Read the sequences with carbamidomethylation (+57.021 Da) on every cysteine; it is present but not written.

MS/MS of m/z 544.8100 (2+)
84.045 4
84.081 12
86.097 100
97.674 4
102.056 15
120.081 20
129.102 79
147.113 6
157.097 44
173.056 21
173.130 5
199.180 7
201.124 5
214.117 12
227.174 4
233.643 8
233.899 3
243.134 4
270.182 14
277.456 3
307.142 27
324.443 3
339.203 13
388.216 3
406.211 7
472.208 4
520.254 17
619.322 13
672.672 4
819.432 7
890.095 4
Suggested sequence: (carb)-LLSIVNVCK
Match confidence: 99%
PTMs: carbamylation on the N-terminus
Molecular formula: C47H85N13O14S
Calculated monoisotopic mass: 1087.6060 Da
Matched intensity: 77%
Cleavages seen: 7 of 8
Protein match: Exocyst complex component 1 (EXOC1, Q9NV70)
Location: 20-28
Taxon: Homo sapiens
Neutral mass: 1087.605 Da
Residues whose order the peaks leave open: S3-I4
Fragment annotation: imm(K-NH3) = 84.081 | imm(L/I) = 86.097 | a1 = 129.102 | y1 = 147.113 | b1 = 157.097 | internal-LS-CO = 173.130 | internal-LS = 201.124 | internal-VN = 214.117 | b2 = 270.182 | y2 = 307.142 | b3-H2O = 339.203 | y3 = 406.211 | y4 = 520.254 | y5 = 619.322 | y7 = 819.432

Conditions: The sample material stems from Homo sapiens. Recorded for this sample: material: lung tissue; clinical group: lung squamous cell carcinoma tumor; method: label-free LC-MS/MS, Q Exactive, basic reversed-phase fractionation; fraction: bRPLC fraction 03. Protease: trypsin. Precursors were fragmented using HCD.